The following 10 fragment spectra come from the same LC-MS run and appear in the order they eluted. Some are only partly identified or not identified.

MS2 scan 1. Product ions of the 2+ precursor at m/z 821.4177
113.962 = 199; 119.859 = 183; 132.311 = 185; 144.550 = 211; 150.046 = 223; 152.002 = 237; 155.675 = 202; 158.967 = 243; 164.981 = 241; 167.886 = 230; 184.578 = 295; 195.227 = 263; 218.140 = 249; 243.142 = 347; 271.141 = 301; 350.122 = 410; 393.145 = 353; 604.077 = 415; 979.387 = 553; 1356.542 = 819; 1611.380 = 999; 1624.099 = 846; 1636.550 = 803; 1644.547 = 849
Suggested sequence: unidentified
Precursor neutral mass: 1640.821 Da

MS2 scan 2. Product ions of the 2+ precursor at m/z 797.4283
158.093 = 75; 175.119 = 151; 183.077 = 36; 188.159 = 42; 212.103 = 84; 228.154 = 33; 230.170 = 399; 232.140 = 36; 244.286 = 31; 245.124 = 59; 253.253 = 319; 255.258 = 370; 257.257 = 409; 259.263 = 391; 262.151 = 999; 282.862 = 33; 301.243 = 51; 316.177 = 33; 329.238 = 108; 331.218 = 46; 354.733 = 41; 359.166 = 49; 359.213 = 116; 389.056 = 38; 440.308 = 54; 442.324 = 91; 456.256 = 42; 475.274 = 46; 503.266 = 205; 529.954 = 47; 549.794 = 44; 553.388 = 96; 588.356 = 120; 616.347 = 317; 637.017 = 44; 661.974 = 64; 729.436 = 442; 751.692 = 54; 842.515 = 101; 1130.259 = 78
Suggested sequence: unknown
Precursor neutral mass: 1592.842 Da

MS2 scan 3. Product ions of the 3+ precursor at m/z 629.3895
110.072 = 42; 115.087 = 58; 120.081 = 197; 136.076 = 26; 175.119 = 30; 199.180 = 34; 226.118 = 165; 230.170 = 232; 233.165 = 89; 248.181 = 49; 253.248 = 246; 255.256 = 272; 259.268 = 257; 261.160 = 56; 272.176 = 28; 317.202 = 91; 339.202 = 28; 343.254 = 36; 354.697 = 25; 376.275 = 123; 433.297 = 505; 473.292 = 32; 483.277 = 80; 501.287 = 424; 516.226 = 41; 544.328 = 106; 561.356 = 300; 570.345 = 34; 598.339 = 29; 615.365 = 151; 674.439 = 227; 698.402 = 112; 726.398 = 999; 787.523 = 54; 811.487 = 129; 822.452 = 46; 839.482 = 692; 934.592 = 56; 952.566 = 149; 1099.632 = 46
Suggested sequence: none found
Precursor neutral mass: 1885.147 Da

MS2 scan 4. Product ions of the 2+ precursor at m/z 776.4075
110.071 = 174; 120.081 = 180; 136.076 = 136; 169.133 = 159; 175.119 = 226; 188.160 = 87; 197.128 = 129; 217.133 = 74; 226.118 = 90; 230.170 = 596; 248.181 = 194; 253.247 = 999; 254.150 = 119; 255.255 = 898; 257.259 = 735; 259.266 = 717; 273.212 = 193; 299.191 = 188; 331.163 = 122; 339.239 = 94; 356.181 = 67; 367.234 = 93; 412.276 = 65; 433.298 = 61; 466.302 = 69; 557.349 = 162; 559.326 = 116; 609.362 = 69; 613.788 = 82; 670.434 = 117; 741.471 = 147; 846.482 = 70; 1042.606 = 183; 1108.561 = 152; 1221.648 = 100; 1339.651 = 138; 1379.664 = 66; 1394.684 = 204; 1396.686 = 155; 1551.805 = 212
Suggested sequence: unassigned
Precursor neutral mass: 1550.800 Da

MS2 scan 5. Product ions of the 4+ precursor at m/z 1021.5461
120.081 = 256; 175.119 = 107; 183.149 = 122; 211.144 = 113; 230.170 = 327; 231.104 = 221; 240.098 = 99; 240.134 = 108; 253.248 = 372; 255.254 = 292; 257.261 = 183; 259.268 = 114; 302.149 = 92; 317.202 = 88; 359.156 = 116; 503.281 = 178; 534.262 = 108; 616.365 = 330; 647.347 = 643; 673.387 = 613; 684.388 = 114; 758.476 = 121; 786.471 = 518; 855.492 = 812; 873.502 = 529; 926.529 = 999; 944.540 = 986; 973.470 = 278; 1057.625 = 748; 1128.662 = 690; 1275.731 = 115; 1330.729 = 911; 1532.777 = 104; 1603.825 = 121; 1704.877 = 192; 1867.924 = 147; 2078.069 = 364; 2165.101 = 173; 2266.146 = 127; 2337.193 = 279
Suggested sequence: (tmt)-SWLGISALAFTEQIATSPLYTASDK(tmt)PNDIGNSTR (confidence 0.99)
Calculated mass: 4082.1366 Da
Source protein: CBS domain-containing protein (KIW84_058323, A0A9D4X4N2)
Taxon: Pisum sativum
Precursor neutral mass: 4082.155 Da
Fragment assignments: imm(F) (120.081), y1 (175.119), int. PL-CO (183.149), int. PL (211.144), whole tag (230.170), b1 (317.202), int. TEQ (359.156), b2 (503.281), y5 (534.262), b3 (616.365), y6 (647.347), b4 (673.387), int. DK(tmt)PN (684.388), a5 (758.476), b5 (786.471), b6-H2O (855.492), b6 (873.502), b7-H2O (926.529), b7 (944.540), y9 (973.470), b8 (1057.625), b9 (1128.662), b10 (1275.731), y10 (1330.729), y12 (1532.777), y13 (1603.825), y14 (1704.877), y15 (1867.924), y17 (2078.069), y18 (2165.101), y19 (2266.146), y20 (2337.193)

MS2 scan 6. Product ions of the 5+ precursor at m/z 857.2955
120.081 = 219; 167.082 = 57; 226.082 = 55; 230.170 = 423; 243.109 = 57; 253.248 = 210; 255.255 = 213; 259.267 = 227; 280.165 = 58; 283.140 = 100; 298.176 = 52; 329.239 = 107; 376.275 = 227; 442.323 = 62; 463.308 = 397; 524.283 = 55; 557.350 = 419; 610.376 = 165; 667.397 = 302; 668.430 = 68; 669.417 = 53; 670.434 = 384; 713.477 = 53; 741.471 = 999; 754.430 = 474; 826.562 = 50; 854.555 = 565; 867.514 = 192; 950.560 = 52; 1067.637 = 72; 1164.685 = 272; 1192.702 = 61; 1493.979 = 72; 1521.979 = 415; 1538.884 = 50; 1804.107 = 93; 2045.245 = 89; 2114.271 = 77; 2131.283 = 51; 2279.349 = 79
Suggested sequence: unknown
Precursor neutral mass: 4281.441 Da
Seems to contain ions of: (tmt)-VLDLAIPVNK(tmt)PGQLQSFLLSGTQNQPSLLSGFSK(tmt) (5+, m/z 857.70): y1 (376.275), b2 (442.323), y2 (463.308), b3 (557.350), y3 (610.376), y4 (667.397), b4 (670.434), b5 (741.471), y5 (754.430), b6 (854.555), y6 (867.514), y8 (1067.637), y9 (1164.685), b10 (1521.979), b13 (1804.107), b15 (2045.245), b17 (2279.349)

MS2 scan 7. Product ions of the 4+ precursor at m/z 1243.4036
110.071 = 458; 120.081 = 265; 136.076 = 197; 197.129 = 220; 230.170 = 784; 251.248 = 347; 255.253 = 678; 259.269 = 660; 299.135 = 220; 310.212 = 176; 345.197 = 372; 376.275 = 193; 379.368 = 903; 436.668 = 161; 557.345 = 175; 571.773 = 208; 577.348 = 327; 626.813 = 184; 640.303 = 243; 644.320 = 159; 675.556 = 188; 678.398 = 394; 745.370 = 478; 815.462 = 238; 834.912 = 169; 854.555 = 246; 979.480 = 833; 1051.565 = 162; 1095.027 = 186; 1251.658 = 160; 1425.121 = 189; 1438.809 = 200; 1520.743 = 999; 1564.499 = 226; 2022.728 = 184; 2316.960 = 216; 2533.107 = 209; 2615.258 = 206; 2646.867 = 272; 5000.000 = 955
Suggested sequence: (tmt)-DGQNTPHYHLQFFTLEPNSVFLPVLLHAAMVFYVHTGSGK(tmt) (confidence 0.90)
Calculated mass: 4969.5784 Da
Source protein: Cupin type-1 domain-containing protein (KIW84_024656, A0A9D5BCZ9)
Taxon: Pisum sativum
Precursor neutral mass: 4969.585 Da
Fragment assignments: imm(H) (110.071), imm(F) (120.081), imm(Y) (136.076), whole tag (230.170), int. PNS (299.135), int. LPV (310.212), b1 (345.197), y1 (376.275), b8²⁺ (571.773), y4 (577.348), b9²⁺ (640.303), b4 (644.320), y5 (678.398), b5 (745.370), y6 (815.462), b7 (979.480), b11 (1520.743)

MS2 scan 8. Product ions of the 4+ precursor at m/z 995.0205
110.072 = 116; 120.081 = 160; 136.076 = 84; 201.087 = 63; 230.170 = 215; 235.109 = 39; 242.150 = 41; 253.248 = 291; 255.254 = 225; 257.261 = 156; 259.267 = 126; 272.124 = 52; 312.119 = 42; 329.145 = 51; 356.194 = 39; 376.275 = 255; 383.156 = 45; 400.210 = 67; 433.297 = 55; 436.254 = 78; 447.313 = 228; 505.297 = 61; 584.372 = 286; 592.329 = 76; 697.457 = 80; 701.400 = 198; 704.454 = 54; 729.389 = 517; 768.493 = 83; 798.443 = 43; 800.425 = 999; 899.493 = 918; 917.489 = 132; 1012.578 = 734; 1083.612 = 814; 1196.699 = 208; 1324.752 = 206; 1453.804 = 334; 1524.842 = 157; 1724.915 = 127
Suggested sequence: [+229.1629]-FQSHAVLALQEAAEAYLVGLFEDTNLC[+45.9877]AIHAK[+229.1629] (confidence 0.90)
Precursor neutral mass: 3976.053 Da
Fragment assignments: imm(H) (110.072), imm(F) (120.081), imm(Y) (136.076), int. EA (201.087), whole tag (230.170), int. AY (235.109), int. LQ (242.150), int. EAA (272.124), int. QEA (329.145), b4-H2O²⁺ (356.194), y1 (376.275), y2 (447.313), b2 (505.297), y3 (584.372), b3 (592.329), y4 (697.457), b4 (729.389), y5 (768.493), b13²⁺ (798.443), b5 (800.425), b6 (899.493), y6 (917.489), b7 (1012.578), b8 (1083.612), b9 (1196.699), b10 (1324.752), b11 (1453.804), b12 (1524.842), b14 (1724.915)

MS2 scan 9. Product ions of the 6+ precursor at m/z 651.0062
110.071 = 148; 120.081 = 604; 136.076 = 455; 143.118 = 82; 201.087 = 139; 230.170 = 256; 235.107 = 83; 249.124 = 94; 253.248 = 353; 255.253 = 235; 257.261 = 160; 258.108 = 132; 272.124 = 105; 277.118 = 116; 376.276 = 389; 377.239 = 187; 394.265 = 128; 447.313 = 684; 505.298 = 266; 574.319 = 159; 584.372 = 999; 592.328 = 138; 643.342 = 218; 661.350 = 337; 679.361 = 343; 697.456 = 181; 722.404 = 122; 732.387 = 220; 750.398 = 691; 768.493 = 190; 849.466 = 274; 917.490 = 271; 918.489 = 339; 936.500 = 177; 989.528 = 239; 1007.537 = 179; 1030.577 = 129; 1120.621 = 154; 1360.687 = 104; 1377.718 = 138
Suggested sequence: [+229.1629]-FQSSAVSALQEAAEAYLVGLFEDTNLC[+45.9877]AIHAK[+229.1629] (confidence 0.90)
Precursor neutral mass: 3899.994 Da
Fragment assignments: imm(H) (110.071), imm(F) (120.081), imm(Y) (136.076), int. EA (201.087), whole tag (230.170), int. AY (235.107), int. FE-CO (249.124), int. QE (258.108), int. EAA (272.124), int. FE (277.118), y1 (376.276), b1 (377.239), y2 (447.313), b2 (505.298), b3-H2O (574.319), y3 (584.372), b3 (592.328), b4-H2O (661.350), b4 (679.361), y4 (697.456), a5 (722.404), b5-H2O (732.387), b5 (750.398), y5 (768.493), b6 (849.466), y6 (917.490), b7-H2O (918.489), b7 (936.500), b8-H2O (989.528), b8 (1007.537), y7 (1030.577), b9 (1120.621), y10 (1360.687), b11 (1377.718)

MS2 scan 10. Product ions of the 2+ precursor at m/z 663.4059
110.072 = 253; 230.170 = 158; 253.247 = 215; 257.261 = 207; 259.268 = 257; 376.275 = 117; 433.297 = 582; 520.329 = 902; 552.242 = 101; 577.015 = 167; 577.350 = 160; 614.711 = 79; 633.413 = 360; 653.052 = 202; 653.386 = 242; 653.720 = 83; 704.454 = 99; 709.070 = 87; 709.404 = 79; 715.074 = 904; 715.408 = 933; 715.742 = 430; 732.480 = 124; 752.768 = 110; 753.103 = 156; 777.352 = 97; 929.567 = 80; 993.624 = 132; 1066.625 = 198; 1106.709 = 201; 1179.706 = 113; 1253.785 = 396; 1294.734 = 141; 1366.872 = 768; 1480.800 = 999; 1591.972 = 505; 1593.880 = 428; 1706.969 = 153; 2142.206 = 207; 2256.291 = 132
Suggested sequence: none found
Precursor neutral mass: 1324.797 Da

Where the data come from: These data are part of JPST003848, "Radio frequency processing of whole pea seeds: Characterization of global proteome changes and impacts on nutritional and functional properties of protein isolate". The sample material stems from Lathyrus oleraceus subsp. oleraceus. Yellow pea seeds were treated with radio frequency processing and the protein isolate was analysed by TMT-labelled global proteomics. Runs are fractions of two TMT plexes; the mixed conditions are labelled within each run. Recorded for this sample: material: seed protein isolate. Enzymatic digestion was performed using trypsin. Data were collected on Q Exactive.